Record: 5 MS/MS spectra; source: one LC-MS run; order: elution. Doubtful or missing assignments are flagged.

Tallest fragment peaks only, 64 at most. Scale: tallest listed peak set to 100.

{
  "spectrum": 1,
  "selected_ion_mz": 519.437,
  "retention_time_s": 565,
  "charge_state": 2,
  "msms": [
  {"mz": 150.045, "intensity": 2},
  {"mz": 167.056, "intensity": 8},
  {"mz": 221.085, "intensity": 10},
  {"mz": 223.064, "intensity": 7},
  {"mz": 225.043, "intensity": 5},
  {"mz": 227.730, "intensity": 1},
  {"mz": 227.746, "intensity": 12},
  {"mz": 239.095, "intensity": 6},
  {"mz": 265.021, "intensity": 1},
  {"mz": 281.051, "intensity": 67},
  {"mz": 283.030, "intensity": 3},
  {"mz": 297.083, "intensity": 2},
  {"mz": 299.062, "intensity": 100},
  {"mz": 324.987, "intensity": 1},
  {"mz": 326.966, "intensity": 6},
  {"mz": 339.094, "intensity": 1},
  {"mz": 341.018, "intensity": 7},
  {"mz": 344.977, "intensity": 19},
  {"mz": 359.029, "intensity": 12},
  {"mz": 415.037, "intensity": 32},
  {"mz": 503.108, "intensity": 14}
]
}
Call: unidentified

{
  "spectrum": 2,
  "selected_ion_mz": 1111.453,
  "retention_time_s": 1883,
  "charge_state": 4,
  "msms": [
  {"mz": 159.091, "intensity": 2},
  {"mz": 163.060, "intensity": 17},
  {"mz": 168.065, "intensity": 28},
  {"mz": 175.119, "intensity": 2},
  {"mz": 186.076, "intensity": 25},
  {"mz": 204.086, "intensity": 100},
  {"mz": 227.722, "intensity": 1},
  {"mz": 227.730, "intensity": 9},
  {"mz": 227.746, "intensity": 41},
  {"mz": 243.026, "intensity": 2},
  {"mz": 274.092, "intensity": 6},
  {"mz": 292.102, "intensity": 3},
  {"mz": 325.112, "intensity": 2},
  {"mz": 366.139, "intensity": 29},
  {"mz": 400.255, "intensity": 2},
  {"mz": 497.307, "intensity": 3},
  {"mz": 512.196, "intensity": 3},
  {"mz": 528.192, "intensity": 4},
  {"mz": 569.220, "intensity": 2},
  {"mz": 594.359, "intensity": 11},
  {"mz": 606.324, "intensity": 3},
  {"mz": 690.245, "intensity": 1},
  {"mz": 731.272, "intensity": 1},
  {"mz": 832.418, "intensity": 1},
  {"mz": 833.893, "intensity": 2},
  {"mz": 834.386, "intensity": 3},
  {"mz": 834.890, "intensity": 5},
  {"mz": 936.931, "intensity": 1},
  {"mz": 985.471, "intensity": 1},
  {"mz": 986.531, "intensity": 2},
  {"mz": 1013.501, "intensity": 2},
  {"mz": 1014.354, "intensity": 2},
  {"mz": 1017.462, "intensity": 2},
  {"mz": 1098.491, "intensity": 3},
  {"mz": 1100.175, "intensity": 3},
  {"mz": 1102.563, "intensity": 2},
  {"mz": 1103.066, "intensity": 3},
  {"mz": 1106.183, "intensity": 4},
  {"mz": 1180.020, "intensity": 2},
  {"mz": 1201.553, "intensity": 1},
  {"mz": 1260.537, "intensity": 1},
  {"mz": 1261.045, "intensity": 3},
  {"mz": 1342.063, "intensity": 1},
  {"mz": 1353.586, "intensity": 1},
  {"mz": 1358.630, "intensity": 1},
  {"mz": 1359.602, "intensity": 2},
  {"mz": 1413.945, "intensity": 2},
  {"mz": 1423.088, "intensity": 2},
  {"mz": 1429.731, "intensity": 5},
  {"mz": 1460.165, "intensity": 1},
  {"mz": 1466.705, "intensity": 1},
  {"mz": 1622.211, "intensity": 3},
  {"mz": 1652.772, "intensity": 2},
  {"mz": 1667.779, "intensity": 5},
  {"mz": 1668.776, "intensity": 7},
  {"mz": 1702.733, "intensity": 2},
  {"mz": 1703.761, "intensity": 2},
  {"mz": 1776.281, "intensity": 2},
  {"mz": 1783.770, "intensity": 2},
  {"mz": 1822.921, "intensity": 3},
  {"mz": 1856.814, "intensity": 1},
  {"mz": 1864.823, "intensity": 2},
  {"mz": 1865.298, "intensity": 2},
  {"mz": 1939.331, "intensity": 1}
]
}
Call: none found

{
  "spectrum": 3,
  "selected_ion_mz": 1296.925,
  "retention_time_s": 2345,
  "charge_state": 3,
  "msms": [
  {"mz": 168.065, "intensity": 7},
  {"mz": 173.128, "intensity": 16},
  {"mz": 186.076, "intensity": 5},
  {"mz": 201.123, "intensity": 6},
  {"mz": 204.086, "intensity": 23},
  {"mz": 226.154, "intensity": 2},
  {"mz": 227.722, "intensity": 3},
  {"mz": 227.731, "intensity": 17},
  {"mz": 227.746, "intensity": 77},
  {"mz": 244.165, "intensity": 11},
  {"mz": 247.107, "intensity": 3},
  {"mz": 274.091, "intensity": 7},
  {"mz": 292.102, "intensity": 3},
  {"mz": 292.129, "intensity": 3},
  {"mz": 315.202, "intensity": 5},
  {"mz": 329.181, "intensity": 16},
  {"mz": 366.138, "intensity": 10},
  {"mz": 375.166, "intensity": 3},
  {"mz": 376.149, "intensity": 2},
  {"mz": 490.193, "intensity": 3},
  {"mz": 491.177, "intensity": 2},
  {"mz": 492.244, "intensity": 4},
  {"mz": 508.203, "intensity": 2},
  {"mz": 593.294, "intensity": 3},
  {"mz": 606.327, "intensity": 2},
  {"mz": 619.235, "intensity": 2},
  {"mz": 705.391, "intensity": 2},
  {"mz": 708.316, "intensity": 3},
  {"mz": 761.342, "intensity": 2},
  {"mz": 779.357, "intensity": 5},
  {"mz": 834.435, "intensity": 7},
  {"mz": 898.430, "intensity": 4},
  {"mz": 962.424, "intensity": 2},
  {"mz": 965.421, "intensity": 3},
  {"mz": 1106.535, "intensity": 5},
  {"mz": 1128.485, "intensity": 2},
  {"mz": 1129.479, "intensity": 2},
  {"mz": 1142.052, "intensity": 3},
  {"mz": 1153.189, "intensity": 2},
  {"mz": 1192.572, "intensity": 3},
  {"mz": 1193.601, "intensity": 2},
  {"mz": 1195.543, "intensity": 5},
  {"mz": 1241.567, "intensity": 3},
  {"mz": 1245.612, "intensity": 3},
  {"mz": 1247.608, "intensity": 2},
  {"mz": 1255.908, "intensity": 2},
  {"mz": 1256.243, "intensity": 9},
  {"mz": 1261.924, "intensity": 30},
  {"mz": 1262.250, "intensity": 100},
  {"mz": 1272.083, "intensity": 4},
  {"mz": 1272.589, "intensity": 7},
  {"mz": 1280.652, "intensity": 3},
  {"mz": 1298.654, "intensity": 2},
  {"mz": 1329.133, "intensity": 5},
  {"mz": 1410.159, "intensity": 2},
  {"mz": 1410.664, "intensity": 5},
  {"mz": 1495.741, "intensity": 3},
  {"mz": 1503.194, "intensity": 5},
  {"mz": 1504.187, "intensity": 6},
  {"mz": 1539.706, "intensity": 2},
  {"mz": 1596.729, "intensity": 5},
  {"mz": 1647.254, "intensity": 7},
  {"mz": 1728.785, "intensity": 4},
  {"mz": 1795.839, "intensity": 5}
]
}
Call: no confident match

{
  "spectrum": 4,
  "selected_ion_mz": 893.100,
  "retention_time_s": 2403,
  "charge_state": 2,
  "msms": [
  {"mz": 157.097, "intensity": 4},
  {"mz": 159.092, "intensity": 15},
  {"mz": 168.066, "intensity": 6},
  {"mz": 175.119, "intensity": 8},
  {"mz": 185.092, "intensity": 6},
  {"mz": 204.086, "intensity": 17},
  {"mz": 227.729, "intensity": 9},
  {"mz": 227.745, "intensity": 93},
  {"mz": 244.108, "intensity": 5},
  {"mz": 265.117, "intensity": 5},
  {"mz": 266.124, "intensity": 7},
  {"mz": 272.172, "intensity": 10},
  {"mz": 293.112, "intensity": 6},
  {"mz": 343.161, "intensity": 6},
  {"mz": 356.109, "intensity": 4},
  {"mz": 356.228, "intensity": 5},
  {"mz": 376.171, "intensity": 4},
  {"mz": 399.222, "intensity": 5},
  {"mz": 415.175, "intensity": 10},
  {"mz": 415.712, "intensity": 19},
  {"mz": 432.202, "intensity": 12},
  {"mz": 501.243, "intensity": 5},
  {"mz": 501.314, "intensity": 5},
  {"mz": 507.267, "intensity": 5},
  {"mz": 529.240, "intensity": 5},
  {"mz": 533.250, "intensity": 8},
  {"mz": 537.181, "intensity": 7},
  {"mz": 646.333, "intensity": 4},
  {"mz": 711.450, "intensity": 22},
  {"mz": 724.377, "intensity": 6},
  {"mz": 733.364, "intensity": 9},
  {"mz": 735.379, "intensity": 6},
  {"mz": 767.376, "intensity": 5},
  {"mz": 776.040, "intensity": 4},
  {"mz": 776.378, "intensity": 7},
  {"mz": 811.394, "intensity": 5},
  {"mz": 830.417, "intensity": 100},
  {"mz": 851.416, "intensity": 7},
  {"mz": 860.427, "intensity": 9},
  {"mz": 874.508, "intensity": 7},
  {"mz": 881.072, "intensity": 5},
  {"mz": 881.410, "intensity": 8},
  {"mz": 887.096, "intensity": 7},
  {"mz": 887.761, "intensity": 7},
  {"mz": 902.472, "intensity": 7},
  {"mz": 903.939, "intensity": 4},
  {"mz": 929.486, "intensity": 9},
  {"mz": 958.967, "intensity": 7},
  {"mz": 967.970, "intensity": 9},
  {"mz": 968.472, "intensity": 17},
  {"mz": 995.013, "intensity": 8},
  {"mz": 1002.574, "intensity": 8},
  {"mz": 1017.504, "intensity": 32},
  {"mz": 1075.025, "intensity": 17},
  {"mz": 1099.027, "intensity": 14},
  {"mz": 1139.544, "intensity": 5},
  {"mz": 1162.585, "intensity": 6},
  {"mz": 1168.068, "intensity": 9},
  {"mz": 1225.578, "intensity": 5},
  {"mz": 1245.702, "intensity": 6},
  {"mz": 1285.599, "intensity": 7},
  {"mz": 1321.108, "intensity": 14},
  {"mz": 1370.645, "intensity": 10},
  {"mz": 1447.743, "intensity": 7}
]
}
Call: unassigned
Seems to contain ions of: HQQLLDLAQDHFSSVSQVYEEDAVPSITPC(+57.02)R, charge 4, m/z 893.18; its peaks: y1 175.119, b2 266.124, y3 432.202, b4 507.267, y4 533.250, y5 646.333, y6 733.364, b6 735.379, y7 830.417, y8 929.486, b10 1162.585

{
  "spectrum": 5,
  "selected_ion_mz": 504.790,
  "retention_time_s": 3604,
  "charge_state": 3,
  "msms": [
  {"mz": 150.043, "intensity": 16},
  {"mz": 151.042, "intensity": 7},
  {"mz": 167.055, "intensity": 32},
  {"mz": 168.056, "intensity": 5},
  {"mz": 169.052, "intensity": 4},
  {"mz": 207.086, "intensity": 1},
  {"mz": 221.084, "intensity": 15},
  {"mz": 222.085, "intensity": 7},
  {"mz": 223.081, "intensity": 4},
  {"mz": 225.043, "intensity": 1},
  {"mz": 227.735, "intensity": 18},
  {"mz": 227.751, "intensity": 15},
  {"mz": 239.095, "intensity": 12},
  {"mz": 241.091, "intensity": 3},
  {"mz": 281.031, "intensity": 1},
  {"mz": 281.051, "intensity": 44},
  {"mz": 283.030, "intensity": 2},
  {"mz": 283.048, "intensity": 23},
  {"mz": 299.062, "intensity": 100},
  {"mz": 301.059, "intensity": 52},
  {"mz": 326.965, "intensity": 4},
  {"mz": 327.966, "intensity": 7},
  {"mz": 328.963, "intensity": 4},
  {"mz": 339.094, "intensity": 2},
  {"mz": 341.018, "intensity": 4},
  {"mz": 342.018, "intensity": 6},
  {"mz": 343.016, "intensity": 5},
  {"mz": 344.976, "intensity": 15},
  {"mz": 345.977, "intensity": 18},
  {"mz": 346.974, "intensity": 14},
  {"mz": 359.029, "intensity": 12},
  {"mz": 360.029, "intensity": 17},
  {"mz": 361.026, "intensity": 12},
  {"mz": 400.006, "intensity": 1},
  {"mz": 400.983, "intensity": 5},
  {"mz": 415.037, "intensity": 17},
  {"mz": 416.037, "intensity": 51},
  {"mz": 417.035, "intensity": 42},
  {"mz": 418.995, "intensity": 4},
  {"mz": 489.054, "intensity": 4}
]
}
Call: no confident match

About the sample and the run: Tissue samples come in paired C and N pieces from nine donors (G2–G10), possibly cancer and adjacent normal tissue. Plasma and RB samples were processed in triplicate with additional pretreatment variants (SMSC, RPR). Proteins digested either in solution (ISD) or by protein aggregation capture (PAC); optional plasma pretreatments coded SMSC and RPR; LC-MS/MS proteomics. Peptides were produced with trypsin as the protease. Which fragmentation method? HCD.